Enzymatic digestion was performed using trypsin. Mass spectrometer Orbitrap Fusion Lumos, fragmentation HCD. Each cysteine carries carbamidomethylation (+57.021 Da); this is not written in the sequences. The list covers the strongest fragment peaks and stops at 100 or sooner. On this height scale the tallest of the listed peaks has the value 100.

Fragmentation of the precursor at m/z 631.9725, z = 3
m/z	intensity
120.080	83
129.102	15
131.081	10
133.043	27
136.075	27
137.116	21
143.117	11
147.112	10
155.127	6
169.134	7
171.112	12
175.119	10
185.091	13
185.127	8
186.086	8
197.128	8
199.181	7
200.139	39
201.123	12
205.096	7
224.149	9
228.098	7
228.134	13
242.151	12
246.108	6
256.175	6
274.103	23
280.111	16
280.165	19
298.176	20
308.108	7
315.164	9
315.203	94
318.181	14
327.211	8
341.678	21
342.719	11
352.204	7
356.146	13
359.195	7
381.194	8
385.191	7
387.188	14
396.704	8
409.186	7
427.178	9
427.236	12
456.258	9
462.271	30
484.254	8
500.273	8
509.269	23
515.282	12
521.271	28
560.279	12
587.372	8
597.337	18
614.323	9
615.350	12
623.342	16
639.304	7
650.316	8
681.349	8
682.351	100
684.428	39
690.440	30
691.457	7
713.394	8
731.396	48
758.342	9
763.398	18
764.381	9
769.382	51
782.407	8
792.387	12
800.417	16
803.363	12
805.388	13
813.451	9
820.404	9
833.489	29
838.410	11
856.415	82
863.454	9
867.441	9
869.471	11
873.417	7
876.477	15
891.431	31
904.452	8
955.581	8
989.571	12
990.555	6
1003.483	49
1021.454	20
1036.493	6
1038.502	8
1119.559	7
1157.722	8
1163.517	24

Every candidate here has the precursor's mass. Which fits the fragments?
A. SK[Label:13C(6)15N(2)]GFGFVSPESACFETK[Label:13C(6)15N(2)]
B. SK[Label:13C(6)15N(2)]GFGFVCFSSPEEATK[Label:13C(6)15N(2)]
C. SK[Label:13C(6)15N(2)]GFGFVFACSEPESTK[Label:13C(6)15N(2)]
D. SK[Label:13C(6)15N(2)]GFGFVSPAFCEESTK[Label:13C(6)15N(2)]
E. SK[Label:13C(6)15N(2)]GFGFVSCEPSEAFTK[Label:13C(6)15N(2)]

Answer: B

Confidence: 0.99
Interpreted peaks: F immonium at 120.08 | C(cam) immonium at 133.04 | y1-H2O at 137.12 | y1 at 155.13 | b2 at 224.15 | y2 at 256.18 | y3 at 327.21 | y6++ at 341.68 | int(PEE) at 356.15 | y7++ at 385.19 | int(GFGF) at 409.19 | y4 at 456.26 | b6-H2O at 614.32 | y6 at 682.35 | b7-H2O at 713.39 | b7 at 731.40 | y7 at 769.38 | y8-H2O at 838.41 | y8 at 856.42 | b8-H2O at 873.42 | b8 at 891.43 | y9 at 1003.48 | b9-NH3 at 1021.45 | b9 at 1038.50 | y10 at 1163.52